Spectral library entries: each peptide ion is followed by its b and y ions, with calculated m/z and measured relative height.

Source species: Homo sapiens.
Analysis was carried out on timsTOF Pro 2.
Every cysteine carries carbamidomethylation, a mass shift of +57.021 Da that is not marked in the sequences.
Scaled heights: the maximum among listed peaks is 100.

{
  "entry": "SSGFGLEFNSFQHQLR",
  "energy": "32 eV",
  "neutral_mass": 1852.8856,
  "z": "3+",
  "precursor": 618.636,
  "productMz": [379.16,416.26,436.18,515.26,553.32,588.80,653.32,681.38,709.86,738.37,811.91,828.45,840.39,840.42,883.93,915.48,1029.52,1176.59,1305.63],
  "rel": [40,53,63,69,31,81,5,21,85,100,97,51,74,85,51,29,25,21,46],
  "label": ["b4","y3","b5","y8(2+)","y4","y9(2+)","y10(2+)","y5","y11(2+)","y12(2+)","y13(2+)","y6","b15(2+)","y14(2+)","y15(2+)","y7","y8","y9","y10"]
}

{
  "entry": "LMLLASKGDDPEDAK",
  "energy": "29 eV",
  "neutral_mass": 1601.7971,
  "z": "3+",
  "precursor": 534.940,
  "productMz": [358.22,531.24,559.27,566.76,679.84,745.36,846.35,974.44],
  "rel": [87,83,74,84,100,14,77,76],
  "label": ["b3","y10(2+)","y5","y11(2+)","y13(2+)","y14(2+)","y8","y9"]
}

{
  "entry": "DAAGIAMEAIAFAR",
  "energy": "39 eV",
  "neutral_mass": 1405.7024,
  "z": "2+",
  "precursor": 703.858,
  "productMz": [246.16,258.11,315.13,428.21,464.26,499.25,577.35,648.38,759.33,777.43,908.47,979.50,1092.59,1149.61,1220.65],
  "rel": [75,24,7,31,29,31,40,34,18,34,44,100,25,28,14],
  "label": ["y2","b3","b4","b5","y4","b6","y5","y6","b8","y7","y8","y9","y10","y11","y12"]
}

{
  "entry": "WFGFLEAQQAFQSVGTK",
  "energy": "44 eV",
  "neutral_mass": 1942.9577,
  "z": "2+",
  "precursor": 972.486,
  "productMz": [248.16,305.18,334.15,391.18,404.25,491.28,538.24,619.34,651.33,766.41,780.37,837.45,851.41,965.51,979.47,1093.56,1107.53,1164.60,1178.56,1293.64,1406.73,1453.69,1540.72,1610.82],
  "rel": [35,34,38,39,45,38,45,54,19,22,41,100,30,29,18,36,23,38,25,36,27,21,18,26],
  "label": ["y2","y3","b2","b3","y4","y5","b4","y6","b5","y7","b6","y8","b7","y9","b8","y10","b9","y11","b10","y12","y13","b12","b13","y15"]
}

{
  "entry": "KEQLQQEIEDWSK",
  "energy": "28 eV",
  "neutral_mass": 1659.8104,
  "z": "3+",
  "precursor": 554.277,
  "productMz": [378.21,420.22,499.29,535.25,627.35,664.29,755.40,777.38,884.45,906.42],
  "rel": [87,26,63,100,8,33,75,95,82,90],
  "label": ["b6(2+)","y3","b4","y4","b5","y5","b6","y6","b7","y7"]
}

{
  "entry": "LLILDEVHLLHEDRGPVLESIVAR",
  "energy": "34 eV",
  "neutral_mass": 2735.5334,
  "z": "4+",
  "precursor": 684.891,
  "productMz": [227.18,458.31,545.34,674.38,720.89,787.47,789.42,845.97,926.01,933.54,971.04,1046.62,1140.12,1142.61],
  "rel": [100,44,48,25,55,44,63,36,59,52,52,56,39,40],
  "label": ["b2","y4","y5","y6","y13(2+)","y7","y14(2+)","y15(2+)","b16(2+)","b8","y17(2+)","b9","b20(2+)","y20(2+)"]
}

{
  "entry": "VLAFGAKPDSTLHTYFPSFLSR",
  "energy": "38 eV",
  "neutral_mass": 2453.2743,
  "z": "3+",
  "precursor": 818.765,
  "productMz": [284.20,627.82,669.36,687.42,706.39,719.89,778.40,801.42,853.46,874.95,884.44,899.50,948.49,984.00,986.53,1012.52,1016.52,1087.58,1117.57,1200.66,1254.63],
  "rel": [100,67,31,26,52,50,75,32,12,53,38,44,47,47,21,39,47,30,12,26,28],
  "label": ["b3","y10(2+)","b13(2+)","b7","y6","b14(2+)","y13(2+)","b15(2+)","y7","b16(2+)","y15(2+)","b9","y16(2+)","y17(2+)","b10","y18(2+)","y8","b11","y9","b12","y10"]
}

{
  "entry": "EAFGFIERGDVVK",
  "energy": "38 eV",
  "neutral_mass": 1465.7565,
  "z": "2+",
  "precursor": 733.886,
  "productMz": [246.18,345.25,552.25,802.44,915.53,1119.62,1122.52,1221.59,1320.66],
  "rel": [100,39,37,92,17,70,50,46,45],
  "label": ["y2","y3","b5","y7","y8","y10","b10","b11","b12"]
}

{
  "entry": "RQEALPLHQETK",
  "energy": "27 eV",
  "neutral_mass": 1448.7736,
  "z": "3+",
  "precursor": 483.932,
  "productMz": [321.66,414.21,426.73,485.25,598.33,601.82,642.32,652.34,755.40,808.47,852.46],
  "rel": [53,30,65,71,60,52,100,71,31,47,61],
  "label": ["y5(2+)","b3","y7(2+)","b4","b5","b10(2+)","y5","b11(2+)","y6","b7","y7"]
}

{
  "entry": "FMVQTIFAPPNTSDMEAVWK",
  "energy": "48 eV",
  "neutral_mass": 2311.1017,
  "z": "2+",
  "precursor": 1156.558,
  "productMz": [279.12,333.19,378.18,503.30,506.24,607.29,720.37,763.38,867.44,938.48,1066.49,1180.53,1277.58,1374.64,1445.67,1592.74],
  "rel": [31,94,41,73,99,35,56,66,100,78,58,50,24,30,45,27],
  "label": ["b2","y2","b3","y4","b4","b5","b6","y6","b7","b8","y9","y10","y11","y12","y13","y14"]
}

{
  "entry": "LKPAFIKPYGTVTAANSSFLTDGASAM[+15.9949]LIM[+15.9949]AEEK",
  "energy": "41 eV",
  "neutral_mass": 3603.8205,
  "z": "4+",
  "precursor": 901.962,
  "productMz": [405.20,476.24,498.74,534.26,623.27,641.80,670.43,736.35,744.43,779.95,849.44,879.92,996.47,1154.54,1225.58,1282.60,1397.63,1498.68],
  "rel": [52,50,55,61,74,100,32,72,65,70,28,60,32,31,20,25,26,36],
  "label": ["y3","y4","y8(2+)","y9(2+)","y5","y12(2+)","b6","y6","b14(2+)","b15(2+)","y7","y16(2+)","y8","y10","y11","y12","y13","y14"]
}

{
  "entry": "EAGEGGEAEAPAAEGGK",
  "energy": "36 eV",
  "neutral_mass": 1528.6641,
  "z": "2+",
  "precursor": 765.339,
  "productMz": [261.16,387.15,461.24,501.19,629.33,630.24,700.36,701.27,829.41,830.32,900.44,901.35,1029.48,1086.51,1140.48,1143.53,1269.52,1329.59],
  "rel": [62,34,51,38,100,55,64,27,52,21,40,24,23,4,59,8,74,44],
  "label": ["y3","b4","y5","b6","y7","b7","y8","b8","y9","b9","y10","b10","y11","y12","b13","y13","b14","y15"]
}

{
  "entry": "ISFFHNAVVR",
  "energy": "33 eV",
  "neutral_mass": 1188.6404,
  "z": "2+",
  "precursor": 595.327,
  "productMz": [201.12,444.29,495.26,558.34,632.32,695.39,842.46,989.53,1076.56],
  "rel": [63,52,100,52,48,24,33,69,32],
  "label": ["b2","y4","b4","y5","b5","y6","y7","y8","y9"]
}